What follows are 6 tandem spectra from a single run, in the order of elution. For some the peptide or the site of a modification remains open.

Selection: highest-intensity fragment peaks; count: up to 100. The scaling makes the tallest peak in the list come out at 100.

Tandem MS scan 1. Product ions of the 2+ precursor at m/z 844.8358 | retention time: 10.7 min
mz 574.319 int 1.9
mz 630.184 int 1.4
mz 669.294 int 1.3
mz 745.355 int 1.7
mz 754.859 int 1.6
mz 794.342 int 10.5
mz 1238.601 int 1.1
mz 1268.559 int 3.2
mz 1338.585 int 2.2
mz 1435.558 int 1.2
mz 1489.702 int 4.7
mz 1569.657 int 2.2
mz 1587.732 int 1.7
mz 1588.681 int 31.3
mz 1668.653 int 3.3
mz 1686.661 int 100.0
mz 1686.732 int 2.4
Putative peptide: unidentified
Precursor neutral mass: 1687.657 Da

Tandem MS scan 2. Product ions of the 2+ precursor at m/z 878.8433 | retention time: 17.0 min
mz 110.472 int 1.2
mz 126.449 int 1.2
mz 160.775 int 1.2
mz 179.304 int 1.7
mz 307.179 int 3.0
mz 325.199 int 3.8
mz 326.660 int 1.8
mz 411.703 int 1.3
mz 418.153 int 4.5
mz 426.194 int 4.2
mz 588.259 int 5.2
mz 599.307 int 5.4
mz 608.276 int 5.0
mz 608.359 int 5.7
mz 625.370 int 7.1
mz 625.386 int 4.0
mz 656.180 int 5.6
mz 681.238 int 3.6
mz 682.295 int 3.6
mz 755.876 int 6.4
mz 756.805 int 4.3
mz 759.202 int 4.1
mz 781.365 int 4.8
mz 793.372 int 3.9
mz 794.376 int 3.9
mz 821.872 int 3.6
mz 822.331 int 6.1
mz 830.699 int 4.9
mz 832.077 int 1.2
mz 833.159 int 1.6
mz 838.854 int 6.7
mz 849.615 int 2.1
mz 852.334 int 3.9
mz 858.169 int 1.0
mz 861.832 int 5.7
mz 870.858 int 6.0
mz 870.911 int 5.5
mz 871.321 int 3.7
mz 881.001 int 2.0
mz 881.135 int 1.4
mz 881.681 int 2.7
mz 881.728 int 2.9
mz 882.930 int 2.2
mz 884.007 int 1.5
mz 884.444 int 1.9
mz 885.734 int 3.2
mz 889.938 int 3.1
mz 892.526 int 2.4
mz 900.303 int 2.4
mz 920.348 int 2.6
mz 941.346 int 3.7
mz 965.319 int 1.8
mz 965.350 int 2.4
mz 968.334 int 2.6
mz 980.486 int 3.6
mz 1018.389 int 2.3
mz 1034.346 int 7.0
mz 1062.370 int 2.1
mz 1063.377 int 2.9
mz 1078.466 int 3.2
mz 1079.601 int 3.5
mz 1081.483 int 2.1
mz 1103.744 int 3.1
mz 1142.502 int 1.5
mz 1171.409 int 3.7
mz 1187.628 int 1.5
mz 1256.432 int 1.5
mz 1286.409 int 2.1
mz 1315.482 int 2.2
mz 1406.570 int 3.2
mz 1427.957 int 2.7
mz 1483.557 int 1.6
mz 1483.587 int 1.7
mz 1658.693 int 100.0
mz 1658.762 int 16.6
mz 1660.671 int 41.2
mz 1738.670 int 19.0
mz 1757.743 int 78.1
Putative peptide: T[Phospho]HSLC[Carbamidomethyl]NGDS[Phospho]PGPVQK - 80%; or THS[Phospho]LC[Carbamidomethyl]NGDS[Phospho]PGPVQK - 5%
Positional isomers that this scan does not fully resolve.
Precursor neutral mass: 1755.672 Da
Identified fragments, assuming the first:
m/z 625.370: y6
m/z 756.805: b14-H3PO4(2+)
m/z 965.319: b8
m/z 980.486: y10-H3PO4
m/z 1034.346: b9-H3PO4
m/z 1078.466: y10
m/z 1286.409: b11

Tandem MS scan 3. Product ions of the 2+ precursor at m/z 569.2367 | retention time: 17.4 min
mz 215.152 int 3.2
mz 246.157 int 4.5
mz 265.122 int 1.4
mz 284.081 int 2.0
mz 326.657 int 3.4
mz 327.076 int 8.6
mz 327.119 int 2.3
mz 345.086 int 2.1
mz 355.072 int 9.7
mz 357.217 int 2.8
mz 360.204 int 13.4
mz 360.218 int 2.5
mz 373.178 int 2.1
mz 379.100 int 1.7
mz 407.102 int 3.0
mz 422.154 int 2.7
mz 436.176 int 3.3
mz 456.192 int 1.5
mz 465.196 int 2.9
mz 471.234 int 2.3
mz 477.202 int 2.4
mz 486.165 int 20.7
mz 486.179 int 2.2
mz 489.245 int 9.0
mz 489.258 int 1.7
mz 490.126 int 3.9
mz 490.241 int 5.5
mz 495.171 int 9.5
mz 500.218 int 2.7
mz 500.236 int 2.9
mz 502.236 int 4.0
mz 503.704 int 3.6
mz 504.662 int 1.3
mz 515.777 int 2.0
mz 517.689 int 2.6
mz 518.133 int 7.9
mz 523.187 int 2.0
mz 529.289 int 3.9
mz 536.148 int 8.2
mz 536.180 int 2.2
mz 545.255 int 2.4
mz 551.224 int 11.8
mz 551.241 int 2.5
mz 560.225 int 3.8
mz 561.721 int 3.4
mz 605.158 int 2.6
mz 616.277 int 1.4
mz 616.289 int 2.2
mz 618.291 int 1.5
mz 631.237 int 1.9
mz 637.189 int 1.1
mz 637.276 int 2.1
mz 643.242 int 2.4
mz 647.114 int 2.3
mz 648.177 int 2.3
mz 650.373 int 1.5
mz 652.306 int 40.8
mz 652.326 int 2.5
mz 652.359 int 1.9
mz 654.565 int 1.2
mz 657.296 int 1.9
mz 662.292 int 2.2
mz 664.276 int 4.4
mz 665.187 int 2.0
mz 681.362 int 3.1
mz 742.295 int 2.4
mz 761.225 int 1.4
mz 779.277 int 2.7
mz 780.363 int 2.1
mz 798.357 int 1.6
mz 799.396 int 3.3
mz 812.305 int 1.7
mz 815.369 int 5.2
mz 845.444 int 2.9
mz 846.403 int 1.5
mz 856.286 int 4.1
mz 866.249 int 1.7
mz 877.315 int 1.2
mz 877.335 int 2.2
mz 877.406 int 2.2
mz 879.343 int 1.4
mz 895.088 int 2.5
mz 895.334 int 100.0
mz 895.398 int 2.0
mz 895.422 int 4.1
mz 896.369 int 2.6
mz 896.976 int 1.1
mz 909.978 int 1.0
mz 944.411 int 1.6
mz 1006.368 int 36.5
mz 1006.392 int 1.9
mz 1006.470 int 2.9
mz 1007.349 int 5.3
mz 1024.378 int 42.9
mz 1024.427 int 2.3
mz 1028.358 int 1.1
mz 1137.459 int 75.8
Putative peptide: LEY[Phospho]YENAR - 99%
Modifications: phosphorylation on Y3
Elemental formula: C47H69N12O19P
Backbone bonds with an ion: 6 of 7
Precursor neutral mass: 1136.459 Da
Order taken from the database: A7-R8
Identified fragments:
m/z 246.157: y2
m/z 326.657: y5(2+)
m/z 360.204: y3
m/z 407.102: int. Y[Phospho]Y
m/z 471.234: y4-H2O
m/z 486.165: b3
m/z 489.245: y4
m/z 518.133: int. EY[Phospho]Y-H2O
m/z 536.148: int. EY[Phospho]Y
m/z 560.225: prec-H2O(2+)
m/z 652.306: y5
m/z 665.187: int. EY[Phospho]YE
m/z 895.334: y6
m/z 1006.368: y7-H2O
m/z 1007.349: y7-NH3
m/z 1024.378: y7
m/z 1137.459: prec

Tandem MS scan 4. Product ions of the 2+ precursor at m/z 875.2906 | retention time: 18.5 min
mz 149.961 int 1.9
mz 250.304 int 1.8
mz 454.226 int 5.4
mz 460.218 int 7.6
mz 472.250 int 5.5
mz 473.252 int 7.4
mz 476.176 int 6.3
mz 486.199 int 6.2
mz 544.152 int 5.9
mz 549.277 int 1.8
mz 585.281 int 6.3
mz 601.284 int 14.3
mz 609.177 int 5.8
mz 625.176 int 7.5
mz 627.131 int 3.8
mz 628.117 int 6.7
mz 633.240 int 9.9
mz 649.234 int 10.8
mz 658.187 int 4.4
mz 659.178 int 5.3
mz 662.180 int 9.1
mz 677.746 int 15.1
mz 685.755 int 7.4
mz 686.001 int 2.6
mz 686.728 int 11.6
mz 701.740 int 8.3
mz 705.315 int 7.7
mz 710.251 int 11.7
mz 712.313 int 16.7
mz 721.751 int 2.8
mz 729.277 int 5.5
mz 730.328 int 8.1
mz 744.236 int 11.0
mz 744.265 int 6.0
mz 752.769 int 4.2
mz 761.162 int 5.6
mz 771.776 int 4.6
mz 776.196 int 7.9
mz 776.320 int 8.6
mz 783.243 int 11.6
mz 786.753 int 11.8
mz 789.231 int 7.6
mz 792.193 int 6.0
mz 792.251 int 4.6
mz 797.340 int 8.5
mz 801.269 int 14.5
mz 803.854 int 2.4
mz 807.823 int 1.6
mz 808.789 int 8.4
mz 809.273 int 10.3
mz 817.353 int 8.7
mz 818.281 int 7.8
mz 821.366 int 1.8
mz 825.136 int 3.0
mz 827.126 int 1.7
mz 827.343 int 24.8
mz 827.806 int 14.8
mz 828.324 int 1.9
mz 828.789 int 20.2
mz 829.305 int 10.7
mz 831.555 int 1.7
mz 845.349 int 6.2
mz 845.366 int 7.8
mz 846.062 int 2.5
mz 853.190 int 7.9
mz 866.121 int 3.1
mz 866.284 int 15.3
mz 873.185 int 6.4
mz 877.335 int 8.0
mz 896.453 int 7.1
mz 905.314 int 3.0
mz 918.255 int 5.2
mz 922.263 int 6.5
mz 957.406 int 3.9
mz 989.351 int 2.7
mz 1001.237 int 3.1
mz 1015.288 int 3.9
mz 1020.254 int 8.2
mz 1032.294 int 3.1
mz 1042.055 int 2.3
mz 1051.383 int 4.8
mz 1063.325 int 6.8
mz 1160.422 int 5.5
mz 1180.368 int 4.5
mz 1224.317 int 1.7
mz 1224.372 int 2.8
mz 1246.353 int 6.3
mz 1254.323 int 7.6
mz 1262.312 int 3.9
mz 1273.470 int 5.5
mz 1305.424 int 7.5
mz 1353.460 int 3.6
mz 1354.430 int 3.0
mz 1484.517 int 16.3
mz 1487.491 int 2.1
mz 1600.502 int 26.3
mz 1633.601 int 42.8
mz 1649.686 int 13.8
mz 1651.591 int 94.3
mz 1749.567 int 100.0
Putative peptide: STWEEEDS[Phospho]GY[Phospho]GSSR - 25%; or STWEEEDS[Phospho]GYGS[Phospho]SR - 15%; or S[Phospho]TWEEEDSGYGS[Phospho]SR - 10%; or STWEEEDS[Phospho]GYGSS[Phospho]R - 10%
Positional isomers that this scan does not fully resolve.
Precursor neutral mass: 1748.567 Da
Identified fragments, assuming the first:
m/z 486.199: b4-H2O
m/z 633.240: b5
m/z 649.234: y5
m/z 866.284: prec-H2O(2+)
m/z 877.335: b7
m/z 1246.353: y10
m/z 1749.567: prec

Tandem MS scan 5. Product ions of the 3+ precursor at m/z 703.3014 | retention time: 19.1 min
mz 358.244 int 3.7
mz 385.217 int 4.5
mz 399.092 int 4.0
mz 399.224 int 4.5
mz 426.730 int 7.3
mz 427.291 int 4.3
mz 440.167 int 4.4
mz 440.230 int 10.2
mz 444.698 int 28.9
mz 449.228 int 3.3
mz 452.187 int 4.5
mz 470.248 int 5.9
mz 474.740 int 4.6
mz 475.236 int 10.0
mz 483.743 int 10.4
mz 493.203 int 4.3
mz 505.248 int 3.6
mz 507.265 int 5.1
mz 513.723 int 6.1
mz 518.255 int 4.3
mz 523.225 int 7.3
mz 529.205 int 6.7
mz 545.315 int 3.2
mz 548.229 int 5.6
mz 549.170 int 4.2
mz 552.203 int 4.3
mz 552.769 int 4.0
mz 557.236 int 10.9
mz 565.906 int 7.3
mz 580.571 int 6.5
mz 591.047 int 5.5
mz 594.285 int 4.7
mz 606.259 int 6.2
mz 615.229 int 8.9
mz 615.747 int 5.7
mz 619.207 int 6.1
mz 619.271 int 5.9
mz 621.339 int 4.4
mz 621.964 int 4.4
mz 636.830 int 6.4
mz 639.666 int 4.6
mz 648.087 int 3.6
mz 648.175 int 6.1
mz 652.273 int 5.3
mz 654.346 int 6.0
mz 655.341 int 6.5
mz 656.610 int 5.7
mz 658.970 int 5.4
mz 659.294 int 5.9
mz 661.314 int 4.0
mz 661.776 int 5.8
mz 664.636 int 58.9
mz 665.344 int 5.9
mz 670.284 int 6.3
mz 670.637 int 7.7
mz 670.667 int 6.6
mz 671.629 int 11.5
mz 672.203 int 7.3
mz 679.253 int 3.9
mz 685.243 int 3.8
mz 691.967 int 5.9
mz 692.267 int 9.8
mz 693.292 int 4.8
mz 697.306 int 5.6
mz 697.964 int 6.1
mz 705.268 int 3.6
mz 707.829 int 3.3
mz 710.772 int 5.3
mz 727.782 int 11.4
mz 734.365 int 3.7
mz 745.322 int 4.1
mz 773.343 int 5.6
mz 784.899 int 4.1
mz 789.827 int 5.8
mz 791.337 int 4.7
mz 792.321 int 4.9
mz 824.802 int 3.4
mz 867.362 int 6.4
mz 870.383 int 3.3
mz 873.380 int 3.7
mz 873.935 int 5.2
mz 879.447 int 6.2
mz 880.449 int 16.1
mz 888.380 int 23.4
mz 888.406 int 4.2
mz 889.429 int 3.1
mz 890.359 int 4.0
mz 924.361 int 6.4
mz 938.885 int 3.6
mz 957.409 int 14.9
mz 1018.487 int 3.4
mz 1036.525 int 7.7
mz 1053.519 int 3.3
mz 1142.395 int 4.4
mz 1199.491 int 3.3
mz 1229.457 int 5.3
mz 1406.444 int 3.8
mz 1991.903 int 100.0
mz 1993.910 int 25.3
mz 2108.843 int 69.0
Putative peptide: FIHQQPQSSS[Phospho]PVYGS[Phospho]SAK - 25%; or FIHQQPQSSS[Phospho]PVYGSS[Phospho]AK - 20%; or FIHQQPQSSS[Phospho]PVY[Phospho]GSSAK - 15%; or FIHQQPQS[Phospho]SSPVYGS[Phospho]SAK - 10%
Positional isomers that this scan does not fully resolve.
Precursor neutral mass: 2106.882 Da
Identified fragments, assuming the first:
m/z 440.230: b7(2+)
m/z 444.698: y8(2+)
m/z 474.740: b8-H2O(2+)
m/z 475.236: b8-NH3(2+)
m/z 483.743: b8(2+)
m/z 507.265: int. IHQQ
m/z 518.255: b9-H2O(2+)
m/z 529.205: y5
m/z 594.285: y6-H3PO4
m/z 615.229: y11(2+)
m/z 654.346: b5
m/z 659.294: b11(2+)
m/z 670.637: prec-H3PO4(3+)
m/z 679.253: y12(2+)
m/z 692.267: y6
m/z 697.306: prec-H2O(3+)
m/z 727.782: y13(2+)
m/z 734.365: b6-NH3
m/z 791.337: y7
m/z 870.383: y8-H2O
m/z 879.447: b7
m/z 888.380: y8
m/z 924.361: y16(2+)
m/z 957.409: y9-H3PO4
m/z 1053.519: b9
m/z 1142.395: y10
m/z 1229.457: y11

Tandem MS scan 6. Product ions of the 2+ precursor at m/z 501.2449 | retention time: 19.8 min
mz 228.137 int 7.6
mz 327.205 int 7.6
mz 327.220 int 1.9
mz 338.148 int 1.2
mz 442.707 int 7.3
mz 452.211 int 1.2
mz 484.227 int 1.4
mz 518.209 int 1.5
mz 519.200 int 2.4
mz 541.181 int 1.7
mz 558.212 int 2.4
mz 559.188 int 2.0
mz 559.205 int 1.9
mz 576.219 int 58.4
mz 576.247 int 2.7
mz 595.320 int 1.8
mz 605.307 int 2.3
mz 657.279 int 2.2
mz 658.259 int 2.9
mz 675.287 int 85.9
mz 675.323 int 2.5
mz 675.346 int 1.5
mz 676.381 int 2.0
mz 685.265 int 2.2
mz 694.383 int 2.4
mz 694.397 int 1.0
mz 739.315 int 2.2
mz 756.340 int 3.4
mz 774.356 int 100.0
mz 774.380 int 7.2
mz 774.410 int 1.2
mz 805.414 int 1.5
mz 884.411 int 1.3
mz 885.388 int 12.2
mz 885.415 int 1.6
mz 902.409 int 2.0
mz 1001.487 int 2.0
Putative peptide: VQVVGTY[Phospho]R - 99%
Modifications: phosphorylation on Y7
Elemental formula: C41H69N12O15P
Backbone bonds with an ion: 5 of 7
Precursor neutral mass: 1000.475 Da
Order taken from the database: T6-R8
Identified fragments:
m/z 228.137: b2
m/z 327.205: b3
m/z 338.148: y5(2+)
m/z 442.707: y7-H2O(2+)
m/z 519.200: y3
m/z 558.212: y4-H2O
m/z 559.188: y4-NH3
m/z 576.219: y4
m/z 657.279: y5-H2O
m/z 658.259: y5-NH3
m/z 675.287: y5
m/z 756.340: y6-H2O
m/z 774.356: y6
m/z 884.411: y7-H2O
m/z 885.388: y7-NH3
m/z 902.409: y7
m/z 1001.487: prec

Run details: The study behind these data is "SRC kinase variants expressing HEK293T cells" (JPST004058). The sample analysed here came from Homo sapiens. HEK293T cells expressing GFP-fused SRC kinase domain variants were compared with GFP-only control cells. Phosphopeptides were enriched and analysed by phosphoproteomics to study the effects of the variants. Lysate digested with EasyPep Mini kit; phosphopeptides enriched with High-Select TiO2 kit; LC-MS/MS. Sample conditions: strain: HEK293T; material: cell lysate; extract: TiO2 phosphopeptide enrichment. The protease used was trypsin.